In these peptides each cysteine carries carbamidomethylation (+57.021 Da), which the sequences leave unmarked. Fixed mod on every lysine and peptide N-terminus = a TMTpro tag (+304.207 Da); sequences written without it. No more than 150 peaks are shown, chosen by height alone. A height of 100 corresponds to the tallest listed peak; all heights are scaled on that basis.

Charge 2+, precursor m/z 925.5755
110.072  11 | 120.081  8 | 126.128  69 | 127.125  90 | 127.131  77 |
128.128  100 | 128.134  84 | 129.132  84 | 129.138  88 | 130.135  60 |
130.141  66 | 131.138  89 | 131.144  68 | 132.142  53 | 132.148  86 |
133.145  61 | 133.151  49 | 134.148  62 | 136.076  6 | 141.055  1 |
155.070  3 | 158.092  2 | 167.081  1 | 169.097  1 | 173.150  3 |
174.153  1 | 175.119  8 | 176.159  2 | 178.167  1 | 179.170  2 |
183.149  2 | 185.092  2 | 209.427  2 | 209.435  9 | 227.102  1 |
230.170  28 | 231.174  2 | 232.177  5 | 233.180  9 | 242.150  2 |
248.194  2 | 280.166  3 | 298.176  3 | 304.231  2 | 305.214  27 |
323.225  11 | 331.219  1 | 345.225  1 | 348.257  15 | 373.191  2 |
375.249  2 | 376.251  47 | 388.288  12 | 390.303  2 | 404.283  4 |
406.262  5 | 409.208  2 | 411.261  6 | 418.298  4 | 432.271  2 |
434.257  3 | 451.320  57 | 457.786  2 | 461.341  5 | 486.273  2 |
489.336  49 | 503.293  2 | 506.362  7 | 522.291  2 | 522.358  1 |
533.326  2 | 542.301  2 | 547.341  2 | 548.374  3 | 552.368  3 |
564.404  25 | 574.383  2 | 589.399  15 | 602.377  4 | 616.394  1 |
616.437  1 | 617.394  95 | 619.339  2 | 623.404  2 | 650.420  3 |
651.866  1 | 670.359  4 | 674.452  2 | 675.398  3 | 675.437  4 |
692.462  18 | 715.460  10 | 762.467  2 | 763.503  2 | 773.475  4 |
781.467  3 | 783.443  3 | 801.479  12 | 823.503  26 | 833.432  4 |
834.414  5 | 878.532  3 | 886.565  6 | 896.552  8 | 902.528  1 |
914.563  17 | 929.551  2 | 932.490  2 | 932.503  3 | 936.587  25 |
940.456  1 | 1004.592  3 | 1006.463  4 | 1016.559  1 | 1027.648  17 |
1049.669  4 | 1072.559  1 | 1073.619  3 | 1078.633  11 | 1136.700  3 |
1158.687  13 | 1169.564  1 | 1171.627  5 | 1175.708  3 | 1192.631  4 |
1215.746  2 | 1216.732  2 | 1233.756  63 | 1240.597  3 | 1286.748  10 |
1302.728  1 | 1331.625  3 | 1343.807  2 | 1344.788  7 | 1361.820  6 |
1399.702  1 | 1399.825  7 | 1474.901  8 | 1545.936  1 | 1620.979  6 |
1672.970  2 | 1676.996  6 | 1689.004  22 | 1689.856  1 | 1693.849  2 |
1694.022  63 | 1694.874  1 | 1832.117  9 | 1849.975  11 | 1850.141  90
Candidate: ALQPSILMQLK (very high, 99%)
Mass error: +0.4 ppm; Bonds covered: 10 of 10; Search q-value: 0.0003; Protein: COMM domain-containing protein 5 (COMMD5, A0A9F2WBS4); Location: 175-185; Species: Python bivittatus; Precursor neutral mass: 1849.136 Da; Residues the ladder does not order: none
Ion assignments: 128.128 (reporter ion), 617.394 (b3), 127.125 (reporter ion), 1850.141 (precursor), 131.138 (reporter ion), 129.138 (reporter ion), 132.148 (reporter ion), 129.132 (reporter ion), 128.134 (reporter ion), 127.131 (reporter ion), 126.128 (reporter ion), 131.144 (reporter ion), 130.141 (reporter ion), 1233.756 (y8), 134.148 (reporter ion), 133.145 (reporter ion), 130.135 (reporter ion), 451.320 (y1), 132.142 (reporter ion), 133.151 (reporter ion), 489.336 (b2), 376.251 (b1), 305.214 (whole tag), 823.503 (y4), 936.587 (y5), 564.404 (y2), 692.462 (y3), 914.563 (b6), 1027.648 (b7), 348.257 (a1), 589.399 (a3), 1158.687 (b8), 801.479 (b5), 1286.748 (b9), 1474.901 (y10), 896.552 (b6-H2O), 1399.825 (b10), 1344.788 (y9-NH3), 411.261 (PSIL internal), 886.565 (a6), 1361.820 (y9), 461.341 (a2), 1049.669 (y6), 670.359 (PSILMQ internal), 675.437 (y3-NH3), 298.176 (PSI internal), 280.166 (PSI-H2O internal), 1136.700 (y7), 373.191 (LMQ internal), 1216.732 (y8-NH3), 542.301 (PSILM internal), 1343.807 (y9-H2O), 674.452 (y3-H2O), 1215.746 (y8-H2O), 185.092 (PS internal), 242.150 (LQ internal), 486.273 (ILMQ internal), 167.081 (PS-H2O internal)

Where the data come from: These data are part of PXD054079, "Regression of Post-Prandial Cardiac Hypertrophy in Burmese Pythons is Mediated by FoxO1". This one is from Python bivittatus. Sample details: material: heart ventricle tissue; mixed: pooled feeding timepoints (TMT multiplex). Digested with trypsin. The experiment used Q Exactive HF-X as its mass spectrometer. Peaks come from MaxQuant's processed lists, in which most multiply charged fragments are given as 1+.